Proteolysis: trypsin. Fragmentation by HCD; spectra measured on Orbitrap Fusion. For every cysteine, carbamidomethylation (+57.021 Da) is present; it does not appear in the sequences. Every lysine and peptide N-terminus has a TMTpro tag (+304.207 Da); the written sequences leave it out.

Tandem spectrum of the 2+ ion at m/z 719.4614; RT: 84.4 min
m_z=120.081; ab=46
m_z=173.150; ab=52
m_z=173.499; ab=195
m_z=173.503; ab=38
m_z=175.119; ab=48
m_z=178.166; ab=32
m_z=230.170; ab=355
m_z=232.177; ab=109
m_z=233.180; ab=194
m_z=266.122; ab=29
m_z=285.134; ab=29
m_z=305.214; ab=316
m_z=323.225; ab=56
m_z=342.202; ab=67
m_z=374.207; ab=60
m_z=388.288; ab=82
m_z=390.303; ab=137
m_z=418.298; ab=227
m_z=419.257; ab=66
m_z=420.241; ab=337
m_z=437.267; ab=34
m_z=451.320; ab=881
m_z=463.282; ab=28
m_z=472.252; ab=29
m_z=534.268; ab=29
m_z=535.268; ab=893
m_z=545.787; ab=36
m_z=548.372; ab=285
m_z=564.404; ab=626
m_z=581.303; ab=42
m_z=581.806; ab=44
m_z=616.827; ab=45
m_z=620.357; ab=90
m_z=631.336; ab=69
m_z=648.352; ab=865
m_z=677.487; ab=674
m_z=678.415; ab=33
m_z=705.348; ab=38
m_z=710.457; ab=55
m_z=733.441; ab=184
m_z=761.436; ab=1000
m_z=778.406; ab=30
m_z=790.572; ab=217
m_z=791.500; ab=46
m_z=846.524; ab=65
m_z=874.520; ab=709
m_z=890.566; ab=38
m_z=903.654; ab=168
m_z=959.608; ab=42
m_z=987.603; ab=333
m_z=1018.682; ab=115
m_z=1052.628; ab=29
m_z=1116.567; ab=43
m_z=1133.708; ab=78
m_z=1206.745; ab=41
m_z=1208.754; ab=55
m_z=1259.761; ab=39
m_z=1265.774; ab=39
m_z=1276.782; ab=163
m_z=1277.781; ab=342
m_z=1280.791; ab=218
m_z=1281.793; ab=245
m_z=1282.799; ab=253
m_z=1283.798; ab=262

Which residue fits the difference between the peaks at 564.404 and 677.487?
The observed gap, 113.083, agrees with the residue mass of leucine or isoleucine (L/I), 113.084.

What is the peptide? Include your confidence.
{"DDLILLK": "95%"}

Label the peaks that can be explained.
y1 +K at 451.320; y2 +L at 564.404; y3 +L at 677.487; y4 +I at 790.572; y5 +L at 903.654; y6 +D at 1018.682; b1 +D at 420.241; b2 +D at 535.268; b3 +L at 648.352; b4 +I at 761.436; b5 +L at 874.520; b6 +L at 987.603; a3 at 620.357; a4 at 733.441; a5 at 846.524; a6 at 959.608; precursor-H2O 2+ at 710.457; int. DLI at 342.202; whole tag at 305.214

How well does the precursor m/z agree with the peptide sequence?
Against the calculated m/z of 719.4623, the error is -1.2 ppm.

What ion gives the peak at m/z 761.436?
At m/z 761.436 the ion is b4, which denotes the first 4 residues (DDLI), charge 1+.

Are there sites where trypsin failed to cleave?
Count: 0.